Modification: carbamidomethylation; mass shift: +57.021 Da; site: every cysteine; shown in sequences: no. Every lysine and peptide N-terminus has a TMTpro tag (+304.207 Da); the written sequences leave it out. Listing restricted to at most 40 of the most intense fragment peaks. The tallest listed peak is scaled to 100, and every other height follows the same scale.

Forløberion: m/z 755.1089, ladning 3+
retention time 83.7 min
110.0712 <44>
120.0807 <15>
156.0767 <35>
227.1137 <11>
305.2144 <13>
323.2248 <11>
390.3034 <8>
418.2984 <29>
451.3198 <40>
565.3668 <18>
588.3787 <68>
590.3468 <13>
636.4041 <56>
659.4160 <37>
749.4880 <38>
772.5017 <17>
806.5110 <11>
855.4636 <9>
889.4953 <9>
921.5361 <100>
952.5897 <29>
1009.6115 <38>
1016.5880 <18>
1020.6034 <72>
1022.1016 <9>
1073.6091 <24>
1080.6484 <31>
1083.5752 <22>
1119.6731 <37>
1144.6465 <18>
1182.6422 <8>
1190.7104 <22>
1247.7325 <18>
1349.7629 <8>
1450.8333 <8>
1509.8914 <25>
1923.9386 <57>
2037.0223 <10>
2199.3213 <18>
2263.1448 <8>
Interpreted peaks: 451.3198 = y1 +K, 588.3787 = y2 +H, 659.4160 = y3 +A, 772.5017 = y4 +L, 1016.5880 = y6 +PM[Oxidation], 1073.6091 = y7 +G, 1144.6465 = y8 +A, 418.2984 = b1 +I, 565.3668 = b2 +F, 636.4041 = b3 +A, 749.4880 = b4 +I, 806.5110 = b5 +G, 921.5361 = b6 +D, 1020.6034 = b7 +V, 1119.6731 = b8 +V, 1190.7104 = b9 +A, 1247.7325 = b10 +G, 952.5897 = y6-64, 1009.6115 = y7-64, 1080.6484 = y8-64, 1450.8333 = y12-64, 390.3034 = a1, 110.0712 = imm H, 120.0807 = imm F, 305.2144 = whole tag
Peptide: IFAIGDVVAGPM[Oxidation]LAHK 75%; alternatively IFAIGDVVAGP[Oxidation]MLAHK 20%
The peaks do not settle the modification site.
Protein: Dihydrolipoyl dehydrogenase, mitochondrial (Dld, Q6P6R2)
Taxon: Rattus norvegicus

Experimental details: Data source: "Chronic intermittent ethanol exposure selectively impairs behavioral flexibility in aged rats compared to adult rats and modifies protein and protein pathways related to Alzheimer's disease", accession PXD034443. This sample is of Rattus norvegicus origin. The sample: material: hippocampus; time: aged (70 weeks old at start); tmt mix: ethanol gavage and water gavage rats; fraction: 19. The enzyme used for digestion was trypsin. What were the spectra measured on? Q Exactive HF.